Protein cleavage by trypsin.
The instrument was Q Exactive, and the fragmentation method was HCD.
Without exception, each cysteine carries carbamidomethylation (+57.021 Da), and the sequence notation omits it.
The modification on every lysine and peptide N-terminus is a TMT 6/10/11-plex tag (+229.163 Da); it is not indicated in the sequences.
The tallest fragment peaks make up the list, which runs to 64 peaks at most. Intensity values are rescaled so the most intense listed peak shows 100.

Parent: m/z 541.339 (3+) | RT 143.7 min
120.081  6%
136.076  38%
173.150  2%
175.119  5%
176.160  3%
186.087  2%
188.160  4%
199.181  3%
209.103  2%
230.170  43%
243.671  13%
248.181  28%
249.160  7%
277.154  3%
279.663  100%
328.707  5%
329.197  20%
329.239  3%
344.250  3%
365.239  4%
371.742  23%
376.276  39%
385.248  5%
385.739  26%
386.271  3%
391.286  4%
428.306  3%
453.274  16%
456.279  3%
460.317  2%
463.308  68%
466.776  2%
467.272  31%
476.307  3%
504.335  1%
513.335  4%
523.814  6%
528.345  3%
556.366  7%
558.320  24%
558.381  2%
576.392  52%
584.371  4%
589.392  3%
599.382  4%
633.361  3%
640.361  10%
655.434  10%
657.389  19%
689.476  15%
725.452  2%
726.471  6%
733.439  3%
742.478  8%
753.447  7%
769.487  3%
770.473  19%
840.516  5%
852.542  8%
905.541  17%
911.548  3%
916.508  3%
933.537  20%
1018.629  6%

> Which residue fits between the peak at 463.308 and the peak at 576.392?
Gap of 113.084 observed, consistent with residue mass 113.084 for leucine or isoleucine (L/I).

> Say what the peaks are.
376.276 → y1
463.308 → y2
576.392 → y3
689.476 → y4
852.542 → y5
386.271 → b1
558.320 → b3
279.663 → b3^2
657.389 → b4
329.197 → b4^2
770.473 → b5
385.739 → b5^2
933.537 → b6
467.272 → b6^2
523.814 → b7^2
558.381 → y3-H2O
640.361 → b4-NH3
753.447 → b5-NH3
916.508 → b6-NH3
742.478 → a5
905.541 → a6
249.160 → IY-CO internal
277.154 → IY internal
136.076 → imm. Y
230.170 → tag ion

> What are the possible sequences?
RGDVIYILSK (0.99)

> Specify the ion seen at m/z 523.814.
For m/z 523.814, the assignment is b7^2: the first 7 residues (RGDVIYI), charge 2+.

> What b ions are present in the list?
b1, b3, b4, b5, b6 and b7.